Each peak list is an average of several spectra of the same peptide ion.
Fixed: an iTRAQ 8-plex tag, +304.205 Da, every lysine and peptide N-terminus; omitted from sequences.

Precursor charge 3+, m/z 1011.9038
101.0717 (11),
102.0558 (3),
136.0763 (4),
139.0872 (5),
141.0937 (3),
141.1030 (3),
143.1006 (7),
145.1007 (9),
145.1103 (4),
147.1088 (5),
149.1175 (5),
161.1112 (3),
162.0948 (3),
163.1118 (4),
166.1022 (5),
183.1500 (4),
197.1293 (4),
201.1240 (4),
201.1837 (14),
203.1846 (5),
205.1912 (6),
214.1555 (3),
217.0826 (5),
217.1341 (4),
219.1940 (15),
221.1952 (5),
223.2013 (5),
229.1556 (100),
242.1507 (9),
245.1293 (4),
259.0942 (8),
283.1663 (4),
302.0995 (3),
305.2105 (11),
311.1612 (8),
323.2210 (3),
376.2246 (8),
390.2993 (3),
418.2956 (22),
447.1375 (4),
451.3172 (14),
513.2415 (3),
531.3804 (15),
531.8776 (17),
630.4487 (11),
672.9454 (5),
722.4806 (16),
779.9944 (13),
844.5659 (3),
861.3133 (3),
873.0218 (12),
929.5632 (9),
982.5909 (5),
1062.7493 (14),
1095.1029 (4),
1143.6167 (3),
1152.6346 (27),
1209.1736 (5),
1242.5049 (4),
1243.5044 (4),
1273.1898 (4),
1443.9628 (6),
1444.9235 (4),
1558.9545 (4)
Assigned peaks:
- 229.1556: y2 +PL
- 376.2246: y3 +F
- 418.2956: b1 +L
- 531.3804: b2 +I
- 630.4487: b3 +V
- 1062.7493: b4 +K
- 531.8776: b4 2+
- 672.9454: b7 2+ +PNA
- 1443.9628: b8 +V
- 722.4806: b8 2+
- 1558.9545: b9 +N(deam)
- 779.9944: b9 2+
- 873.0218: b11 2+ +GE
- 929.5632: b12 2+ +L
- 1095.1029: b15 2+ +SED
- 1152.6346: b16 2+ +D
- 1209.1736: b17 2+ +I
- 1273.1898: b18 2+ +Q
- 1143.6167: b16-H2O 2+
- 390.2993: a1
- 201.1240: int. LS
- 214.1555: int. IQ-CO
- 217.0826: int. SE
- 217.1341: int. FP-CO
- 242.1507: int. IQ
- 245.1293: int. FP
- 302.0995: int. N(deam)GE
- 447.1375: int. SEDD
- 101.0717: Q immonium
- 102.0558: E immonium
- 305.2105: whole tag
First choice: LIVKPNAVN(deam)GELSEDDIQLFPL
Reliability: near certain, 99%
Other possibilities: -
Formula: C124[13C]14H225N31[15N]2O42
Theoretical neutral mass: 3032.6895 Da
Bonds covered: 15 of 21
Order taken from the database: P5-A7, G10-E11, S13-D15, P21-L22

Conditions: Sample origin: Escherichia coli. The technique used to fragment the peptides was HCD.